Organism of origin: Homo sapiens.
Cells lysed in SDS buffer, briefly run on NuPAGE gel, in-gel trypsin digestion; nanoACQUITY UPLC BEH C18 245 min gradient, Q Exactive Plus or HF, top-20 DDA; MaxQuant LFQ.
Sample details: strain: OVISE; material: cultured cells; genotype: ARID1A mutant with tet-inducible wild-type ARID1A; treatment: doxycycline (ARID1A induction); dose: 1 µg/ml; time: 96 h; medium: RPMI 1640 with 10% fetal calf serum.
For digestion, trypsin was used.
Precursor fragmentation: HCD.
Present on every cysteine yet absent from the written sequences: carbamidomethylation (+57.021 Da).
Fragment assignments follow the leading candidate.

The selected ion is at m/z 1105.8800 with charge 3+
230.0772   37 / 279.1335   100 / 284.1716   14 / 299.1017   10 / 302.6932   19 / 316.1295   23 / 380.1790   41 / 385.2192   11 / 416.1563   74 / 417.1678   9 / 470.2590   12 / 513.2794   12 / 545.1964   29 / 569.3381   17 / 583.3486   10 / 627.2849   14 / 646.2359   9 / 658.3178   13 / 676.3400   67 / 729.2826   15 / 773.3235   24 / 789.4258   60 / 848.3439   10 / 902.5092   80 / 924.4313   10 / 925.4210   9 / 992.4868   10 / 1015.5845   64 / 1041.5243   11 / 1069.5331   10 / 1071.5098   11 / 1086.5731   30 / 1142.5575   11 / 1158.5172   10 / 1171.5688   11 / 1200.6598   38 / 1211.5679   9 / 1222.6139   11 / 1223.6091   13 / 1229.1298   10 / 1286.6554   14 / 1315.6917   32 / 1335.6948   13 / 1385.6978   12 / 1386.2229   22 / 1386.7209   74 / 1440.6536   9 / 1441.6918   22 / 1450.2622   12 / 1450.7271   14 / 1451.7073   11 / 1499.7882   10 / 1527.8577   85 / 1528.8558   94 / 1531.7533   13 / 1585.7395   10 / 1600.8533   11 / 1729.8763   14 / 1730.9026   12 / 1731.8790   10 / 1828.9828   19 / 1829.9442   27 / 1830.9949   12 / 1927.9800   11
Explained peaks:
ion	m/z
y(2) +HK	284.1716
y(3) +T	385.2192
y(4) +Q	513.2794
y(5) +Y	676.3400
y(6) +I	789.4258
y(7) +I	902.5092
y(8) +I	1015.5845
y(10) +NA	1200.6598
y(11) +D	1315.6917
y(12) +A	1386.7209
y(14) +TL	1600.8533
y(16) +VE	1828.9828
y(23)++	1335.6948
y(24)++ +T	1386.2229
y(25)++ +E	1450.7271
b(2) +ND	230.0772
b(3) +W	416.1563
b(4) +E	545.1964
b(5) +T	646.2359
y(5)-H2O	658.3178
b(6)-H2O	729.2826
internal WE	316.1295
Top hit: NDWETTIEN(deam)FHVVETLADNAIIIYQTHK
How sure: confident, 98%
Modified residues: deamidation on N9; Calculated monoisotopic mass: 3314.6095 Da; Error: +2.6 ppm; Explained intensity: 47%; Bonds covered: 16 of 27; Taxon: Homo sapiens